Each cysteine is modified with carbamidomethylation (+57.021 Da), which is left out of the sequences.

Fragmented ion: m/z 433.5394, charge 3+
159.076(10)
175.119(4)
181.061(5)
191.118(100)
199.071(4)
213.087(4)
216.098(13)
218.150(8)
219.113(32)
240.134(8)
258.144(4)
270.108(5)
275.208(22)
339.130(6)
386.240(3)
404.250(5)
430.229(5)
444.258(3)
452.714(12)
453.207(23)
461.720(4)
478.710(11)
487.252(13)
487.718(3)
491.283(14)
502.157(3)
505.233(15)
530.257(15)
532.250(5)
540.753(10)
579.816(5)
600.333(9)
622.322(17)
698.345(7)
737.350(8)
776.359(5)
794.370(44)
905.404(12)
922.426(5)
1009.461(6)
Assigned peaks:
275.208: y2 +KK
404.250: y3 +E
491.283: y4 +S
622.322: y5 +M
737.350: y6 +D
794.370: y7 +G
922.426: y8 +Q
461.720: y8++
1009.461: y9 +S
540.753: y10++ +A
219.113: b2 +AF
386.240: y3-H2O
776.359: y7-H2O
905.404: y8-NH3
452.714: y8-H2O++
453.207: y8-NH3++
191.118: a2
159.076: AS internal
216.098: SQ internal
240.134: EK-H2O internal
258.144: EK internal
Best hit: AFASQGDMSEKK
Confidence in the match: very strong, 99%
Alternative assignments: none
Modified residues: none
Formula: C54H87N15O20S
Error: -0.7 ppm
Intensity explained: 73%
Bond coverage: 9 of 11
Species: Ruegeria pomeroyi
Order not shown by the fragments: A1-F2
Looks chimeric with: KNGTEPALGPDAK, charge 3, m/z 433.23; its peaks: y2 218.150, y4 430.229, y5 487.252, b5 530.257, y6 600.333, b7 698.345

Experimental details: The study covers Alteromonas macleodii and Ruegeria pomeroyi DSS-3. Sample details: strain: DSS-3; material: cells; medium: acetate. Peptides were generated by digestion with trypsin. The instrument used was Orbitrap Fusion.